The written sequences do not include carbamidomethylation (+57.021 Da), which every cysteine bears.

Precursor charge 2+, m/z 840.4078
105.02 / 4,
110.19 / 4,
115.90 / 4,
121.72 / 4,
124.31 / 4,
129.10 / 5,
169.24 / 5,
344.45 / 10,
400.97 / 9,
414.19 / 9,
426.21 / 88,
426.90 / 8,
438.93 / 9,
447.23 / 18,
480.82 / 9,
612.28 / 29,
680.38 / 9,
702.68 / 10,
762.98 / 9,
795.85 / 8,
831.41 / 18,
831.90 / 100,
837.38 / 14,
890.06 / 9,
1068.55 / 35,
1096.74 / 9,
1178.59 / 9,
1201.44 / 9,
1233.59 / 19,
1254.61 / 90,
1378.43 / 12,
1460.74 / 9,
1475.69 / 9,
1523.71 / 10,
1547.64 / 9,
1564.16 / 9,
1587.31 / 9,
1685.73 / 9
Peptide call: RGPDGEPQPGLESQGR
ID confidence: highly likely
Mods: none
Chemical formula: C68H110N24O26
Calculated mass: 1678.8023 Da
Precursor neutral mass: 1678.801 Da
Residues whose order the peaks leave open: G2-D4, G5-E6, P7-Q8, P9-E12, S13-R16
Labelled peaks: prec-NH3²⁺ (831.90); y12 (1254.61); b4 (426.21); y10 (1068.55); b6 (612.28); b12 (1233.59); prec-H2O²⁺ (831.41); y4 (447.23); b8 (837.38); y15 (1523.71)

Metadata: Experimental condition: run type: standard. Fragmented using HCD. The sample consists of synthetic peptides.